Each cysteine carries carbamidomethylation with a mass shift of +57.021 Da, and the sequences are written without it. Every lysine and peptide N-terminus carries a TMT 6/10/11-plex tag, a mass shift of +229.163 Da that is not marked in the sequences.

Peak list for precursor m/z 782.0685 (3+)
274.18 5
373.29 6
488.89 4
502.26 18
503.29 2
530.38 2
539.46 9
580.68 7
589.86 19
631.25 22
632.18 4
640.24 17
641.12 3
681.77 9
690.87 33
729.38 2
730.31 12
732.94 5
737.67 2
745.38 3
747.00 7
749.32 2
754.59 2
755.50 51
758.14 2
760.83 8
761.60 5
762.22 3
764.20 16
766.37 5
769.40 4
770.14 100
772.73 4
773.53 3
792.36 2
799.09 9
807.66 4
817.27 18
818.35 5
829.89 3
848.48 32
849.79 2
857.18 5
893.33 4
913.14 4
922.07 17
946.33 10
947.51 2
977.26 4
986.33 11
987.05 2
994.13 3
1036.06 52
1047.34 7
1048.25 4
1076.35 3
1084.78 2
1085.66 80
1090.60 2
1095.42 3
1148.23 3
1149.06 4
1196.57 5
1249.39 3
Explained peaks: 274.18 y(2) | 373.29 y(3) | 502.26 y(4) | 503.29 y(4) 13C | 589.86 b(10)-H2O++ | 631.25 y(5) | 632.18 y(5) 13C | 640.24 b(11)-H2O++ | 690.87 b(12)-H2O++ | 730.31 y(6) | 755.50 b(13)-H2O++ | 764.20 b(13)++ | 792.36 b(6) | 799.09 b(14)-H2O++ | 817.27 y(7) | 818.35 y(7) 13C | 848.48 b(15)-H2O++ | 893.33 b(7) | 922.07 b(16)++ | 946.33 y(8) | 947.51 y(8) 13C | 986.33 b(17)++ | 1036.06 b(18)++ | 1047.34 y(9) | 1048.25 y(9) 13C | 1085.66 b(19)++ | 1095.42 b(9) | 1196.57 b(10) | 1249.39 y(11)
Possible peptides:
1. TTSTATTTTTTTESVEEVVR, almost certain
Elemental formula: C93[13C]4H167N24[15N]O41
Calculated mass: 2343.1856 Da
Protein: Amyloid-beta precursor protein (App, P12023)
Position in protein: 269-288
Residues the ladder does not order: T1-T6

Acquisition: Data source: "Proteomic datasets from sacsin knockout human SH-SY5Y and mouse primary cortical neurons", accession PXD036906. The sample derives from Mus musculus. Digestion protease: trypsin. Fragmentation | CID. Fragment masses are of low resolution, good to about 0.5 m/z.